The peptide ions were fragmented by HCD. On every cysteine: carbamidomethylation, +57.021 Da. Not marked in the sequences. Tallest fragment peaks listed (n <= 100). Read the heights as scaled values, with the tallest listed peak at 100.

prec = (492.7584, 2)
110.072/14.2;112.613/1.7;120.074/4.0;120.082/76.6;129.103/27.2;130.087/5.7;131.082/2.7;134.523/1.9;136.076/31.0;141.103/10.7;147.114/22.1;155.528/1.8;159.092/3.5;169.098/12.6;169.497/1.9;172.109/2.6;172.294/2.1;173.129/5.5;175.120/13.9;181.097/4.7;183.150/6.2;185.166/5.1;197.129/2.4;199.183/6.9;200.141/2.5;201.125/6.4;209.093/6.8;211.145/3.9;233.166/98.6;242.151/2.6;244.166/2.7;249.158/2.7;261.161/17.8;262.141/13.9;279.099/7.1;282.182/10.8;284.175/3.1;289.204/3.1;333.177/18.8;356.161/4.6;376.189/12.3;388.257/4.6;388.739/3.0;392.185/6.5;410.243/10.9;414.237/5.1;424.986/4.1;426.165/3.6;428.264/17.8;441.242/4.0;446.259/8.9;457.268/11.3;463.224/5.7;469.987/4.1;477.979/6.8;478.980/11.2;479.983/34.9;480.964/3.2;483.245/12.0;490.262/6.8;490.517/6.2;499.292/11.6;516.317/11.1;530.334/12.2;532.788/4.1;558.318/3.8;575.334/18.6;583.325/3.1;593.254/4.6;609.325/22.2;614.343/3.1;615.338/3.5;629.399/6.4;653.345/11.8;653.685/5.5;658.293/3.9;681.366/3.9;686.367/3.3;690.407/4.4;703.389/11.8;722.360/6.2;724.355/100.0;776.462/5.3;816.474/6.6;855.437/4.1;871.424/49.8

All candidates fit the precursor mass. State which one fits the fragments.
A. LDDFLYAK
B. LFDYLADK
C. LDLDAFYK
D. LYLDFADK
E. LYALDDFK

Answer: B
b and y ions matched to peaks: 2 for A, 9 for B, 2 for C, 4 for D and 2 for E.

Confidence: secure
Peaks accounted for: {"y6": 724.355, "a2": 233.166, "immonium F": 120.082, "y7": 871.424, "immonium Y": 136.076, "y1-18": 129.103, "y5": 609.325, "y1": 147.114, "y3": 333.177, "b2": 261.161, "y2": 262.141, "b3": 376.189, "y4": 446.259, "int(DY)": 279.099, "int(DYL)": 392.185, "int(DYLA)": 463.224, "y1-17": 130.087, "int(FDY)": 426.165}